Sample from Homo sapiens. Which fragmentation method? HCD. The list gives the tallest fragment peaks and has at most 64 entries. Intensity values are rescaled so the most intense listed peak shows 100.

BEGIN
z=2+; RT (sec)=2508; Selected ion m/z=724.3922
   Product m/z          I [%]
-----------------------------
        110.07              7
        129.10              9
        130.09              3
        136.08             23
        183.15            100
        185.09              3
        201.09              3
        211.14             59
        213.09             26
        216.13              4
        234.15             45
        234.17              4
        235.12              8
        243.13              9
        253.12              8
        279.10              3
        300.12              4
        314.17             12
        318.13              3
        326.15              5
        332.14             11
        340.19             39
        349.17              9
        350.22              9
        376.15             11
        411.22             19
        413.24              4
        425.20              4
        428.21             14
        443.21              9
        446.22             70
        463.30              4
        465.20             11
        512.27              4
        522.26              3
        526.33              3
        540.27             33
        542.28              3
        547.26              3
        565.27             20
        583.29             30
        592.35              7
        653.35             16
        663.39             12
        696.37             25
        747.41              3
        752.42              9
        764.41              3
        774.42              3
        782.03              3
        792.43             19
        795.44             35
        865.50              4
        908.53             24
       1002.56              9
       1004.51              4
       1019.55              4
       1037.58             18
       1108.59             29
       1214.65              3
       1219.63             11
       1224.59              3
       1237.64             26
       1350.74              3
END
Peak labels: 234.15 -> y2 +SK; 349.17 -> y3 +D; 446.22 -> y4 +P; 583.29 -> y5 +H; 696.37 -> y6 +L; 795.44 -> y7 +V; 908.53 -> y8 +I; 1037.58 -> y9 +E; 1108.59 -> y10 +A; 1237.64 -> y11 +E; 1350.74 -> y12 +L; 211.14 -> b2 +PL; 340.19 -> b3 +E; 411.22 -> b4 +A; 540.27 -> b5 +E; 653.35 -> b6 +I; 752.42 -> b7 +V; 865.50 -> b8 +L; 1002.56 -> b9 +H; 1214.65 -> b11 +PD; 129.10 -> y1-H2O; 130.09 -> y1-NH3; 216.13 -> y2-H2O; 428.21 -> y4-H2O; 565.27 -> y5-H2O; 1019.55 -> y9-H2O; 1219.63 -> y11-H2O; 522.26 -> b5-H2O; 183.15 -> a2; 512.27 -> a5; 185.09 -> internal-PD-CO; 201.09 -> internal-EA; 213.09 -> internal-PD; 235.12 -> internal-HP; 243.13 -> internal-LE; 300.12 -> internal-PDS; 314.17 -> internal-LEA; 350.22 -> internal-VLH; 413.24 -> internal-AEIV; 443.21 -> internal-LEAE; 463.30 -> internal-IVLH; 110.07 -> Imm-H
Suggested sequence: PLEAEIVLHPDSK
Assignment confidence: 99%
Molecular formula: C65H106N16O21
Monoisotopic mass: 1446.7718 Da
Error: -1.4 ppm
Explained intensity: 84%
Organism: Homo sapiens